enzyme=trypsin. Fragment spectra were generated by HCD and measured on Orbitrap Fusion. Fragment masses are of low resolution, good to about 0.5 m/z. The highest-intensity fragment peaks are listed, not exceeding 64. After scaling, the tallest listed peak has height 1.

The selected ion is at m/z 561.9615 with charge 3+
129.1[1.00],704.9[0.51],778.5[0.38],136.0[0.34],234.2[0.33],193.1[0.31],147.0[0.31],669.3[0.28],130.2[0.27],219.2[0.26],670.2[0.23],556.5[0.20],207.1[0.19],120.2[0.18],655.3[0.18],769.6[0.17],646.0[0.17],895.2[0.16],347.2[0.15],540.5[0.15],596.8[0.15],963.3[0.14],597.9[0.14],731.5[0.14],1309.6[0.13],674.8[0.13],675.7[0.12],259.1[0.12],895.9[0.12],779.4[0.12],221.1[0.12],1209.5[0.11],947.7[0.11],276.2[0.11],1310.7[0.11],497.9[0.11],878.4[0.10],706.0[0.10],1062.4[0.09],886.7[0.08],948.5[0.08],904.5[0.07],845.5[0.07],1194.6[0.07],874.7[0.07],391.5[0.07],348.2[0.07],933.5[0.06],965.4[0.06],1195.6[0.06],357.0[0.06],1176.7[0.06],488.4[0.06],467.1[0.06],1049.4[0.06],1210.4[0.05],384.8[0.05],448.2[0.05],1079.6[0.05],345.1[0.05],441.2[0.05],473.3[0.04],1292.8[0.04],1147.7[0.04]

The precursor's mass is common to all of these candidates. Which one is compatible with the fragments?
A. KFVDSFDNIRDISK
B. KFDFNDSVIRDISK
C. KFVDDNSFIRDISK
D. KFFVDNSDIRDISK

C.

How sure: 99%
Peak identities: 120.2 [Imm-F]; 129.1 [y1-18]; 147.0 [y1]; 234.2 [y2]; 259.1 [b2-17]; 276.2 [b2]; 347.2 [y3]; 473.3 [b4-17]; 540.5 [y9(2+)]; 655.3 [y11(2+)]; 669.3 [b11(2+)]; 704.9 [y12(2+)]; 731.5 [y6]; 769.6 [b13(2+) or y13-18(2+)]; 778.5 [y13(2+)]; 878.4 [y7]; 1079.6 [y9]; 1176.7 [y10-18]; 1194.6 [y10]; 1195.6 [y10+i]; 1309.6 [y11]; 1310.7 [y11+i]